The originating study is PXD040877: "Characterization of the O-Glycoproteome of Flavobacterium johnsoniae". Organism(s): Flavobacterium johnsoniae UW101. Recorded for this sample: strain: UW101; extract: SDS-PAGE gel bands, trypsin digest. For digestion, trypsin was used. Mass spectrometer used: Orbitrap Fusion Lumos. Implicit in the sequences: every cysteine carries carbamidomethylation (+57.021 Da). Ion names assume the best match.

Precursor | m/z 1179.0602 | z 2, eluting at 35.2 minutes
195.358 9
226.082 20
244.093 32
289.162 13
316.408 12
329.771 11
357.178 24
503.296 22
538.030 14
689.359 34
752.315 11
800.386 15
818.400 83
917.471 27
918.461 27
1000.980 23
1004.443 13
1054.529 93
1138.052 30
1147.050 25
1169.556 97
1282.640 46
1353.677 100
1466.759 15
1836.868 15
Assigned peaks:
  289.162 y(2)
  503.296 y(4)
  689.359 y(6)
  818.400 y(7)
  917.471 y(8)
  1054.529 y(9)
  1169.556 y(10)
  1282.640 y(11)
  1353.677 y(12)
  1466.759 y(13)
  1000.980 y(18)++
  244.093 b(2)
  357.178 b(3)
  1004.443 b(9)
  800.386 y(7)-H2O
  226.082 b(2)-H2O
Candidate sequences:
- [+42.0106]-SNITGDM[+15.9949]NIAIDHVEGELTNR	0.90
Modified residues: acetylation on the N-terminus and oxidation on M7; Calculated mass: 2356.0965 Da; Precursor mass error: +4.0 ppm; Intensity explained: 81%; Bond coverage: 12 of 20; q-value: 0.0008; Source protein: T9SS type A sorting domain-containing protein (Fjoh_3108, A5FF99); Measured neutral mass: 2356.106 Da